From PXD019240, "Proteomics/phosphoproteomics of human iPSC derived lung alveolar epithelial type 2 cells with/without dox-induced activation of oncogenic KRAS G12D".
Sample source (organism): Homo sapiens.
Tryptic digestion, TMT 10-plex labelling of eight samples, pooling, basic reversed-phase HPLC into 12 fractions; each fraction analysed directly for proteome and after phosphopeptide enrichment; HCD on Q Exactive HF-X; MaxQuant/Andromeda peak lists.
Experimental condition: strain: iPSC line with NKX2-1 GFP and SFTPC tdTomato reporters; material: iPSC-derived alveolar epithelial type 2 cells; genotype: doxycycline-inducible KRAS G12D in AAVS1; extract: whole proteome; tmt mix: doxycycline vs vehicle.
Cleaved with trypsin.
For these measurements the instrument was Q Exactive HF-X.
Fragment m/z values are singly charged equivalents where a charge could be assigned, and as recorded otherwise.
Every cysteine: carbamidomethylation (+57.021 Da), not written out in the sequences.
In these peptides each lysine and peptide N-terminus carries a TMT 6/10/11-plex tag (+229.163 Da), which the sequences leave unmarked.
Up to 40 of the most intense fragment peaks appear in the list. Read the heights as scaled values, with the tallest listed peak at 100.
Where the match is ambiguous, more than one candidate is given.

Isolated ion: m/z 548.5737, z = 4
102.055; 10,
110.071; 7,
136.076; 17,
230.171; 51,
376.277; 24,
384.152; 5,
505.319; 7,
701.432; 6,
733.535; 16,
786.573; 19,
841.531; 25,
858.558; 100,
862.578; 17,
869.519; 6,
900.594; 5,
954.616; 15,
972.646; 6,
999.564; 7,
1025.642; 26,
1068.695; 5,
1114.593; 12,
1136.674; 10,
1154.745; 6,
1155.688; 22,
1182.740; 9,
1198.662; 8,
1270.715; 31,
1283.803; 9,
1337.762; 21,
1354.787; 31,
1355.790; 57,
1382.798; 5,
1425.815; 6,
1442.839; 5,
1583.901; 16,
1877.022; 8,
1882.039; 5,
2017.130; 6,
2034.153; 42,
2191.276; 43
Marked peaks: 376.277: y1, 505.319: y2, 900.594: b4, 1442.839: b8, 1425.815: b8-NH3, 2191.276: p, 102.055: Imm-E, 230.171: cleaved tag
Assignment: EALKQREEMLEK
Probability: 0.90
PTMs: only the fixed ones; Elemental formula: C87[13C]12H170N21[15N]3O28S; Monoisotopic mass: 2190.2651 Da; Error: +0.3 ppm; Backbone bonds with an ion: 4 of 11; Taxon: Homo sapiens; Neutral mass: 2190.266 Da